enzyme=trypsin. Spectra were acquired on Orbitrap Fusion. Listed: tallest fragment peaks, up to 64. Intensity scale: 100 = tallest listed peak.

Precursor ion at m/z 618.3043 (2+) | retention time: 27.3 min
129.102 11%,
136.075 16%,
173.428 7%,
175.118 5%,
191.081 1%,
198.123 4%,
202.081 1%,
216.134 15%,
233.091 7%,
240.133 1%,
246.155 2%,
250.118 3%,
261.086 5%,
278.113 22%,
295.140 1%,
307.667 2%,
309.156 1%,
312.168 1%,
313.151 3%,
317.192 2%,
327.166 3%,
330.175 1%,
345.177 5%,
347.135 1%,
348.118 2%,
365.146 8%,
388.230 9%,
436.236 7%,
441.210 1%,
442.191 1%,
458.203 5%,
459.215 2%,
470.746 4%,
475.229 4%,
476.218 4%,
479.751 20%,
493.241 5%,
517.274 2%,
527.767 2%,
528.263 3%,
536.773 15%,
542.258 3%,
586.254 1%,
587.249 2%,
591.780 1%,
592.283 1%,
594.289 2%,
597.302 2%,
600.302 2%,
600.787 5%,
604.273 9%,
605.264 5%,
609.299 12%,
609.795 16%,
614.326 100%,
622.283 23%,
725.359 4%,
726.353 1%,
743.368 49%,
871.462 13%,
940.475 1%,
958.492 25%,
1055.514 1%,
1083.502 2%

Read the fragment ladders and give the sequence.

The neutral mass of the precursor (m/z 618.3043, 2+) is 1234.594 Da.

Here is the y series, read from the C-terminus and starting from water plus a proton (19.018):
y1 175.118: +156.100 = R
y2 246.155: +71.037 = A
y3 317.192: +71.037 = A
y4 388.230: +71.038 = A
y5 517.274: +129.044 = E
y6 614.326: +97.052 = P
y7 743.368: +129.042 = E
y8 871.462: +128.094 = K
y9 958.492: +87.030 = S
MH+ exceeds the last y ion by 277.11, corresponding to a mass that would fit N + Y

In the b series, reading runs from the N-terminus and begins at a proton (1.007):
b2 278.113: +277.106 = a mass that would fit N + Y
b3 365.146: +87.033 = S
b4 493.241: +128.095 = K
b5 622.283: +129.042 = E

What the steps support is [277.106]SKEPEAAAR; they leave the rest open.

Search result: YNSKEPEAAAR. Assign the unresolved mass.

277.106 = YN (calculated 277.106)
Total: 1234.594 Da calculated, 1234.594 Da from the precursor.

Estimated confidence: very high, 99%
Ions assigned: 136.08: imm Y, 175.12: y1, 198.12: internal SK-H2O, 202.08: internal NS, 216.13: internal SK, 246.16: y2, 250.12: a2, 261.09: b2-NH3, 278.11: b2, 307.67: y6++, 312.17: internal NSK-H2O, 317.19: y3, 327.17: internal SKE-H2O, 330.18: internal NSK, 345.18: internal SKE, 347.14: b3-H2O, 348.12: b3-NH3, 365.15: b3, 388.23: y4, 436.24: y8++, 470.75: y9-H2O++, 475.23: b4-H2O, 476.22: b4-NH3, 479.75: y9++, 493.24: b4, 517.27: y5, 527.77: y10-H2O++, 528.26: y10-NH3++, 536.77: y10++, 594.29: a5, 597.30: y6-NH3, 604.27: b5-H2O, 609.30: precursor-H2O++, 609.80: precursor-NH3++, 614.33: y6, 622.28: b5, 725.36: y7-H2O, 743.37: y7, 871.46: y8, 940.48: y9-H2O, 958.49: y9, 1055.51: y10-NH3